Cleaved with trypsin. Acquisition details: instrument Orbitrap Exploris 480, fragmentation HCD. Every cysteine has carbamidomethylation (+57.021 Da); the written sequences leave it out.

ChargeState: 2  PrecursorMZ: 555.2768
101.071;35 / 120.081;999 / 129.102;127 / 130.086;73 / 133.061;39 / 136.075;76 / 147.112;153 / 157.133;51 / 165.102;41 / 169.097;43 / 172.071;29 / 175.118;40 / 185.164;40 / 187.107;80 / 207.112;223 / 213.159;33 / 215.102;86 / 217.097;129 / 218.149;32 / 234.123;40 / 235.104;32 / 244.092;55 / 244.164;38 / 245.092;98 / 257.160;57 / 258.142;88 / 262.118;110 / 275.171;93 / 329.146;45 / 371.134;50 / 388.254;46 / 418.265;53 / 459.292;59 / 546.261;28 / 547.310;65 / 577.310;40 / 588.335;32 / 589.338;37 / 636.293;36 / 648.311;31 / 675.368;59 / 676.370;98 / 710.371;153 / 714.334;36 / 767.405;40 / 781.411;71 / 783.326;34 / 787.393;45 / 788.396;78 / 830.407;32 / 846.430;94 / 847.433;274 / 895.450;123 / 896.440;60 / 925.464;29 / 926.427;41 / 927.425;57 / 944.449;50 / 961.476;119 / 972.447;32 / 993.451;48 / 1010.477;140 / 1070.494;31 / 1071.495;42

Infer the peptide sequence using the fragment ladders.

Precursor neutral mass is 1108.539 Da (m/z 555.2768, charge state 2+).

y-ion series, C-terminus onward, starting at 19.018 (water plus a proton):
y1 147.112: +128.094 = K
y2 218.149: +71.037 = A
y4 418.265: +200.116 = possibly L/I + S, or T + V (order not shown)
y5 547.310: +129.045 = E
y6 710.371: +163.061 = Y
y7 781.411: +71.040 = A
y8 895.450: +114.039 = N
y9 1010.477: +115.027 = D
Beyond the last y ion, up to the whole peptide (MH+): 99.07 = V

The b ions, taken from the N-terminus, build up from a proton (1.007):
b2 215.102: +214.095 = possibly D + V (order not shown)
b3 329.146: +114.044 = N

Putting the steps together: VDNAYE(200.116 Da)AK. This is not a full sequence.

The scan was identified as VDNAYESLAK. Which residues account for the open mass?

200.116 = SL (calculated 200.116)
Total: 1108.540 Da calculated, 1108.539 Da from the precursor.

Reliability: 99%
Annotated peaks:
y1-H2O: 129.102
y1-NH3: 130.086
imm Y: 136.075
y1: 147.112
a2: 187.107
b2: 215.102
y2: 218.149
b3: 329.146
y4: 418.265
y5: 547.310
y6: 710.371
y7: 781.411
y8: 895.450
y9-NH3: 993.451
y9: 1010.477